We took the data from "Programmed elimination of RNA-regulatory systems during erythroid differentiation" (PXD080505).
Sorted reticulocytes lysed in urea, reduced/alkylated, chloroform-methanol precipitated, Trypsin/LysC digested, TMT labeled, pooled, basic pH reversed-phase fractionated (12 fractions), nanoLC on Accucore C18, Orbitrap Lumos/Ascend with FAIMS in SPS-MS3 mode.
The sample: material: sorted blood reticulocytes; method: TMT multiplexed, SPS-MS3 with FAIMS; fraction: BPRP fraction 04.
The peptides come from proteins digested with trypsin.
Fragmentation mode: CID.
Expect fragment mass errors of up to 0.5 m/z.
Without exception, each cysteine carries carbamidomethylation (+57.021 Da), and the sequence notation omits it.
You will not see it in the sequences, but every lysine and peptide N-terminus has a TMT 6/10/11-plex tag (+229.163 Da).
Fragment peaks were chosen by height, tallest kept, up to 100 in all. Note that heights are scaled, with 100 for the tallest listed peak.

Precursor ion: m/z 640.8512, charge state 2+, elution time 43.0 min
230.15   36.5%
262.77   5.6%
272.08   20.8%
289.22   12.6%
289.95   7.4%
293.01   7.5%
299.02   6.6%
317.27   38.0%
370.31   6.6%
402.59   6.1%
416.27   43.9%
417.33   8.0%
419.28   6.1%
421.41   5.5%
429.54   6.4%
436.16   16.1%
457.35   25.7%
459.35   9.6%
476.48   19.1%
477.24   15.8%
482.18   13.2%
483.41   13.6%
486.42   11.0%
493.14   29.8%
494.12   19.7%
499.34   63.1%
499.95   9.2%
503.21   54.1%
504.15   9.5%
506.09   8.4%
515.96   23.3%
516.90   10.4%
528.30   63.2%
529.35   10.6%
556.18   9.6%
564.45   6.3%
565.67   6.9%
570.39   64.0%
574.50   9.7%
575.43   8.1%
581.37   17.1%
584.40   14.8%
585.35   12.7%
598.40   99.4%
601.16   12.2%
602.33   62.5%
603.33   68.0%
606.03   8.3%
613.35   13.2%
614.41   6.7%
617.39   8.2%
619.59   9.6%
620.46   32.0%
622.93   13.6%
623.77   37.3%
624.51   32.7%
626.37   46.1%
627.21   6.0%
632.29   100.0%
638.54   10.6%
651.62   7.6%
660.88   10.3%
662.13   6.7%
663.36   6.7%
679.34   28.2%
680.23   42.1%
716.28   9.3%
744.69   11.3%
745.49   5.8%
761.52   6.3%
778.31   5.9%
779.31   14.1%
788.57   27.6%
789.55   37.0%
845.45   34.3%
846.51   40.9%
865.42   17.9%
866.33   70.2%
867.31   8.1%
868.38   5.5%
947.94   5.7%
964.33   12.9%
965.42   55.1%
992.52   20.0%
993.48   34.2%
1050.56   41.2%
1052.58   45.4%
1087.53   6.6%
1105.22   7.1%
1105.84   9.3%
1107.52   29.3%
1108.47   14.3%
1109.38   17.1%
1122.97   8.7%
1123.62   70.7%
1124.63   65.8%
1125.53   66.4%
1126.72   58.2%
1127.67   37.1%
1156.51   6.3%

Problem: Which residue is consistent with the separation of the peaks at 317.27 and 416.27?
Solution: They sit 99.00 apart, and that matches valine (V) (residue mass 99.07).

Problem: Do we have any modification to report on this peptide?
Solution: Modifications to report: none.

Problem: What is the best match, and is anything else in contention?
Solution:
  SVSVWGFGGR (prob. 0.99)

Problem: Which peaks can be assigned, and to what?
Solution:
436.16  y4
493.14  y5 +G
679.34  y6 +W
778.31  y7 +V
865.42  y8 +S
964.33  y9 +V
317.27  b1 +S
416.27  b2 +V
503.21  b3 +S
602.33  b4 +V
788.57  b5 +W
845.45  b6 +G
992.52  b7 +F
272.08  y3-17
419.28  y4-17
584.40  b4-18
574.50  a4
289.22  y3 or a1
417.33  b2 M+1
504.15  b3 M+1

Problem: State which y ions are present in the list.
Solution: y4, y5, y6, y7, y8 and y9.

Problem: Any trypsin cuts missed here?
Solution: Count: 0.

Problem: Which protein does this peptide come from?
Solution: Queuine tRNA-ribosyltransferase accessory subunit 2 (Qtrt2, B8ZXI1, Mus musculus), residues 112 to 121.

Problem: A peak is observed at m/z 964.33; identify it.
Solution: Ion: y9. m/z: 964.33. Corresponds to the last 9 residues (VSVWGFGGR), charge 1+.